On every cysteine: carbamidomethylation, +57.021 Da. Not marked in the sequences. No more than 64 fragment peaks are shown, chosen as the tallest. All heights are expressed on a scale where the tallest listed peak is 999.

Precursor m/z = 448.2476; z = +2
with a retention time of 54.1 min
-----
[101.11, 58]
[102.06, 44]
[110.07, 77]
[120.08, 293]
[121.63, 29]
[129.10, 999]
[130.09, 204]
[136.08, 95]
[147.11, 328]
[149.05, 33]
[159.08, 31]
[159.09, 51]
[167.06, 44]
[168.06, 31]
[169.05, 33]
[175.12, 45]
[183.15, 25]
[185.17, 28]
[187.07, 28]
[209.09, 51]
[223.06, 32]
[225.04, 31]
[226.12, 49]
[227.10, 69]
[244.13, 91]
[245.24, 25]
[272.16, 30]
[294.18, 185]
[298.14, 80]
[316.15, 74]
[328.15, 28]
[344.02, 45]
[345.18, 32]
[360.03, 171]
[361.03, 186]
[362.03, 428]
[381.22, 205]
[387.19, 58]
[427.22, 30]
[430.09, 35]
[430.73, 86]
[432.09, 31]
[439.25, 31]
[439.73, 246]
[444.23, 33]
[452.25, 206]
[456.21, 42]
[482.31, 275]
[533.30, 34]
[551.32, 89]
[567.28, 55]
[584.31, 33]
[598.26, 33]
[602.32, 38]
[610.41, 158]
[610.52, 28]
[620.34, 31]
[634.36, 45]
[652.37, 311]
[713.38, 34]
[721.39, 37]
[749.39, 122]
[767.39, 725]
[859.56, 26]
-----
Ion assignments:
  147.11 y1
  294.18 y2
  381.22 y3
  452.25 y4
  551.32 y5
  652.37 y6
  767.39 y7
  244.13 b2
  345.18 b3
  602.32 b6
  749.39 b7
  129.10 y1-H2O
  130.09 y1-NH3
  533.30 y5-H2O
  634.36 y6-H2O
  226.12 b2-H2O
  227.10 b2-NH3
  328.15 b3-NH3
  427.22 b4-NH3
  584.31 b6-H2O
  101.11 a1
  721.39 a7
  439.73 parent-NH3++
  159.08 internal AS
  272.16 internal TVA
  298.14 internal DTV-H2O
  316.15 internal DTV
  120.08 Imm-F
Likeliest peptide: KDTVASFK (secure)
Modifications: none | Chemical formula: C40H66N10O13 | Theoretical neutral mass: 894.4811 Da | Precursor mass error: -0.5 ppm | Cleavages seen: 7 of 7 | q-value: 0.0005 | Source protein: ATP synthase subunit beta, mitochondrial (ATP2, P00830) | Protein positions: 468-475 | Organism: Saccharomyces cerevisiae

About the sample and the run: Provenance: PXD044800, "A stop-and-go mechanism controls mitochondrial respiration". The material is from Saccharomyces cerevisiae. Sample details: material: mitochondria. Proteolytic enzyme: trypsin. Instrument for these spectra: Orbitrap Exploris 480.